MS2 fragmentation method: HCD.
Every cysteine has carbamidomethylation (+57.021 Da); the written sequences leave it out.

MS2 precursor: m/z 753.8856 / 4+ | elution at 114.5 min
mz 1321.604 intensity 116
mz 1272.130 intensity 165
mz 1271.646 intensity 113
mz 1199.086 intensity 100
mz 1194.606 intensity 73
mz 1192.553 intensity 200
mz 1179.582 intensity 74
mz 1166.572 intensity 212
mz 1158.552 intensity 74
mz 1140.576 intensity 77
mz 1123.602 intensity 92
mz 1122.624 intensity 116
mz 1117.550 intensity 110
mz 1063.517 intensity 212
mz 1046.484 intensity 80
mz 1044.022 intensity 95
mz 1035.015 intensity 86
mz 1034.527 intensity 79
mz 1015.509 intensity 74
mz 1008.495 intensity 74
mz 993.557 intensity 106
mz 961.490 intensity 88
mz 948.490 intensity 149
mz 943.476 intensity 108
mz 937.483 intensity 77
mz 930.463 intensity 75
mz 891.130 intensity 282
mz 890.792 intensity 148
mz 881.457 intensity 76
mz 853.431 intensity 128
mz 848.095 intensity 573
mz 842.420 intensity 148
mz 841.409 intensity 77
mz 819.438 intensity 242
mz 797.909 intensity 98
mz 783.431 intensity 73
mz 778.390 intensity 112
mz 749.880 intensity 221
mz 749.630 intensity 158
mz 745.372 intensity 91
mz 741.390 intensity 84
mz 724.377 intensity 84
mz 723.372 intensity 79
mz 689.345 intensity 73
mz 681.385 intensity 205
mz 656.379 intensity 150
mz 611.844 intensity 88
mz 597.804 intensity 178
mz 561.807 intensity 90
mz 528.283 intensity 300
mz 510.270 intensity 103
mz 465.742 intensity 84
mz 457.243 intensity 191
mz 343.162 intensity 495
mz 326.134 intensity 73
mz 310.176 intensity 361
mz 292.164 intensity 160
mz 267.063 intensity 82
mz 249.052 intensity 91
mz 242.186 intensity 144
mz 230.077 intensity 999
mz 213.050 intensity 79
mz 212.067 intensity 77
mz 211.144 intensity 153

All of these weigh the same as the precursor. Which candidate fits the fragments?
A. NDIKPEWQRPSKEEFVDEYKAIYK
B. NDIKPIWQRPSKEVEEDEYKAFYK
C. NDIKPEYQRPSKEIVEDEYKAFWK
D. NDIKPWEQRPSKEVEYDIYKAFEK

Option B, NDIKPIWQRPSKEVEEDEYKAFYK. Totals of matched b and y ions: 6 for A, 16 for B, 5 for C and 5 for D.

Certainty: near certain, 99%
Peak identities: 230.077 b2 | 848.095 y20 3+ | 343.162 b3 | 310.176 y2 | 528.283 y4 | 891.130 y21 3+ 13C | 819.438 y6 | 749.880 precursor-NH3 4+ 13C | 1063.517 y8 | 1166.572 y18 2+ | 681.385 b6 | 1192.553 y9 | 457.243 y3 | 292.164 y2-H2O | 749.630 precursor-NH3 4+ | 211.144 int. PI | 656.379 y5 | 948.490 y7 | 890.792 y21 3+ | 242.186 int. IK | 1321.604 y10 | 1271.646 y20 2+ | 510.270 y4-H2O | 465.742 y7-H2O 2+ | 1046.484 y8-NH3 | 213.050 b2-NH3 | 212.067 b2-H2O | 930.463 y7-H2O | 326.134 b3-NH3